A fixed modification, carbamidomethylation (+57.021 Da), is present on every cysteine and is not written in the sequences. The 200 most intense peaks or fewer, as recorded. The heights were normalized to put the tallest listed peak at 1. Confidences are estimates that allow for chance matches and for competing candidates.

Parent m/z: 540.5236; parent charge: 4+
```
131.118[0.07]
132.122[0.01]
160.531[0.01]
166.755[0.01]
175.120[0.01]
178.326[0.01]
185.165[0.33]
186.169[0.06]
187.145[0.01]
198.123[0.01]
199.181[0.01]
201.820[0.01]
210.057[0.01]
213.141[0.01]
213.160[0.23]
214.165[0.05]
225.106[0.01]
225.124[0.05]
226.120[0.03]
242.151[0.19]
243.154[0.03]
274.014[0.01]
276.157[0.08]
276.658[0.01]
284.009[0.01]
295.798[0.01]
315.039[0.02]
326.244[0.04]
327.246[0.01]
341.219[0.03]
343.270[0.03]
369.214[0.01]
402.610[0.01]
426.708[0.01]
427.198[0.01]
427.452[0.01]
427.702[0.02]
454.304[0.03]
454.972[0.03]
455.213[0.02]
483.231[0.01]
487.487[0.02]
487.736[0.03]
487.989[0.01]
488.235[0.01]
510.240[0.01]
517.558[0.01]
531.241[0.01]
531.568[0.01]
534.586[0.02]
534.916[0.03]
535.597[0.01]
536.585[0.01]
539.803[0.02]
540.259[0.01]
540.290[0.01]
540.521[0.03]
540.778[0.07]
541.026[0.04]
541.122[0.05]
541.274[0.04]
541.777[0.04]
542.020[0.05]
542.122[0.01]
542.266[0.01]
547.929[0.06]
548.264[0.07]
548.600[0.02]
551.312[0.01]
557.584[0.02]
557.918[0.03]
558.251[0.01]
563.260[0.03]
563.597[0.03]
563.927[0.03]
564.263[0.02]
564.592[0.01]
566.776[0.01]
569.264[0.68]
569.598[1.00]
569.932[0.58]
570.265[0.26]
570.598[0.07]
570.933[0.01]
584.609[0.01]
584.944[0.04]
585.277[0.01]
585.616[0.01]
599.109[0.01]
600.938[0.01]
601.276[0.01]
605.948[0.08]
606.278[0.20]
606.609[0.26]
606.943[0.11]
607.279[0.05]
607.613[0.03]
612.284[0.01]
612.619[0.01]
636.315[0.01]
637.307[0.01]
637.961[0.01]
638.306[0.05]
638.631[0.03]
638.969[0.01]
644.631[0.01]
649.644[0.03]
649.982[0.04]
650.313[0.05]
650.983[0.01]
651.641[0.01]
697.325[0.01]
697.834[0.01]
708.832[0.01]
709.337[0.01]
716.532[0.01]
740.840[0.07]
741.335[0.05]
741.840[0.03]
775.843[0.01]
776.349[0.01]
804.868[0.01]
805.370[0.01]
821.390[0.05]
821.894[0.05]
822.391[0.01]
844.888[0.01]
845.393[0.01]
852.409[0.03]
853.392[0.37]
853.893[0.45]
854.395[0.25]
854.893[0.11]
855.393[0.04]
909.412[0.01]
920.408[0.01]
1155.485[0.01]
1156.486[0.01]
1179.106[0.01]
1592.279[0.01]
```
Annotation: y1+ 175.12, y4+ 551.31, y4++ 276.16, y9++ 566.78, y10+++ 427.20, y11++ 697.33, y12++ 740.84, y13++ 804.87, y14++ 853.39, y14+++ 569.26, y16+++ 649.64, y16++++ 487.49, b2+ 213.16, b3+ 326.24, b4+ 454.30, y12-CH4SO++ 708.83, y14-CH4SO++ 821.39, a2+ 185.17, p++++ 540.52, internal-VLQ 341.22, a2+ isotope 186.17, b2+ isotope 214.17, y4++ isotope 276.66, b3+ isotope 327.25, y16++++ isotope 487.74, y16++++ 2nd isotope 487.99, y14+++ isotope 569.60, y14+++ 2nd isotope 569.93, y14+++ 3rd isotope 570.27, y16+++ isotope 649.98, y16+++ 2nd isotope 650.31, y12-CH4SO++ isotope 709.34, y12++ isotope 741.34, y12++ 2nd isotope 741.84, y13++ isotope 805.37, y14-CH4SO++ isotope 821.89, y14-CH4SO++ 2nd isotope 822.39, y14++ isotope 853.89, y14++ 2nd isotope 854.40, y14++ 3rd isotope 854.89
First choice: LVLQPQSNM(ox)HETVDGYRR (90%)
PTMs: oxidation on M9 | Formula: C91H147N29O30S | Monoisotopic mass: 2158.0589 Da | Precursor mass error: +2.9 ppm | Protein: Exocyst complex component 6 (EXOC6, Q8TAG9) | Location: 316-333 | Organism: Homo sapiens | Measured neutral mass: 2158.065 Da | Residues whose order the peaks leave open: L1-V2, H10-D14, G15-R17

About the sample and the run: The analysed material came from Homo sapiens. The proteins were cleaved with trypsin. The fragmentation method was HCD.